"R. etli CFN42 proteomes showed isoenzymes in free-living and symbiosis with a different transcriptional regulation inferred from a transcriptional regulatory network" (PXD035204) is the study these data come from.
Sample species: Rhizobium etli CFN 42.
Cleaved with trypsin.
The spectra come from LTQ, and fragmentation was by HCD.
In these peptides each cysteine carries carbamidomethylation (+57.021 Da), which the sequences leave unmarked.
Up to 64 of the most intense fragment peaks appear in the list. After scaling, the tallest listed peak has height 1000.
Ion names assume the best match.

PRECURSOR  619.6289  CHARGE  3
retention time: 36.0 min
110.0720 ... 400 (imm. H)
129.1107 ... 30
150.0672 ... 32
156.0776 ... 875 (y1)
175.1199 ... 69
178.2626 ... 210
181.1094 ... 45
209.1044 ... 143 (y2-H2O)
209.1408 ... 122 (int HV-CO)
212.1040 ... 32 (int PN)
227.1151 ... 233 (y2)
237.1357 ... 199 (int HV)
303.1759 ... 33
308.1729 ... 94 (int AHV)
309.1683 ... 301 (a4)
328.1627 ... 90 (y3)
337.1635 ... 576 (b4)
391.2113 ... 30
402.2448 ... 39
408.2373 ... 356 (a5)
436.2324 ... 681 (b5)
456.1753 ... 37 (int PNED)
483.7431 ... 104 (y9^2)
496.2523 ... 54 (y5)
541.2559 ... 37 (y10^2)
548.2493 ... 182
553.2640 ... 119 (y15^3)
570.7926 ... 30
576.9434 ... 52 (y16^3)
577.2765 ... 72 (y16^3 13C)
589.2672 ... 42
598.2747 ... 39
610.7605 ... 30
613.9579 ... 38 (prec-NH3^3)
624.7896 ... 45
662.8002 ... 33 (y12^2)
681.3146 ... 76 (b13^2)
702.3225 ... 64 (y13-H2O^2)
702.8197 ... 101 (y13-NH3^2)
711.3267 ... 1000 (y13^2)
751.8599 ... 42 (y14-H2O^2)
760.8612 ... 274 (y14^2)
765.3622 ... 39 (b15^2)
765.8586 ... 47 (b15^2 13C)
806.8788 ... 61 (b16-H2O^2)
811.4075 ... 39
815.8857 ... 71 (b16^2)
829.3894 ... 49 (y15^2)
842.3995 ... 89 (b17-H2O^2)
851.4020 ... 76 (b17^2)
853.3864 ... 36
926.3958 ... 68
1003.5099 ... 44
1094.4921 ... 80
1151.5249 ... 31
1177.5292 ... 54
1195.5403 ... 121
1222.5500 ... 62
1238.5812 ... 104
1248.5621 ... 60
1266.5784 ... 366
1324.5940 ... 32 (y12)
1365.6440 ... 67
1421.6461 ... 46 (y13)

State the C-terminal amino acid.
The residue is histidine (H).

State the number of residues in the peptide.
It has 18 residues.

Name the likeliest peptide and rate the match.
GAAHVPNEDAERNPATAH, probability 0.98